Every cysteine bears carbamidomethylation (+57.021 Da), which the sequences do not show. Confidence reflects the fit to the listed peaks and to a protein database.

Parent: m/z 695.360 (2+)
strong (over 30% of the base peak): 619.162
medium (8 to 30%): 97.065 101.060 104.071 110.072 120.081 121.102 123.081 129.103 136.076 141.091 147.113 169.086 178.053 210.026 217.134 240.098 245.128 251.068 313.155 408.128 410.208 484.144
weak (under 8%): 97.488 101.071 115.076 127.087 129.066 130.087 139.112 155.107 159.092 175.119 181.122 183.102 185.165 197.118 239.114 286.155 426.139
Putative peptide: QQLVN[Deamidated]DHFLFK
Assignment confidence: less likely
Measured neutral mass: 1388.705 Da
Annotation:
m/z 129.10: y_1-18
m/z 120.08: imm. F
m/z 110.07: imm. H
m/z 147.11: y_1
m/z 240.10: b_2-17
m/z 239.11: b_2-18
m/z 101.07: a_1
m/z 130.09: y_1-17

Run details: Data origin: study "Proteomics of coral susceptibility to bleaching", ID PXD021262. Recorded for this sample: organism: Montipora capitata; material: coral tissue and skeletal matrix. Proteins were digested with trypsin. Acquired on Q Exactive with HCD.